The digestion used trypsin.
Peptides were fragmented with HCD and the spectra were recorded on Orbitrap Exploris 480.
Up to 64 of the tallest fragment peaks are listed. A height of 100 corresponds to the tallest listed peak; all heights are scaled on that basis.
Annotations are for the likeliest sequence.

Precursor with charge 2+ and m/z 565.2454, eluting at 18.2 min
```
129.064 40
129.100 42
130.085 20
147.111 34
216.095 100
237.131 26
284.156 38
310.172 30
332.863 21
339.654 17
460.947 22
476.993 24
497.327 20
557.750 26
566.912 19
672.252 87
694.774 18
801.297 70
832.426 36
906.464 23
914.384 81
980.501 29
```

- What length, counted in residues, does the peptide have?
  Peptide length = 9 residues.

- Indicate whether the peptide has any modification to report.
  Yep: carbamidomethylation on C5.

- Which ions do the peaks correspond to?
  {"147.111": "y1 +K", "310.172": "y2 +Y", "672.252": "y5 +C[+57.0215]DS", "801.297": "y6 +E", "914.384": "y7 +L", "216.095": "b2 +TN", "129.100": "y1-H2O", "130.085": "y1-NH3"}

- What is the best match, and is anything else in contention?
  1) TNLEC[+57.0215]DSYK [almost certain, 99%]

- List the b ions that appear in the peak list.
  b2.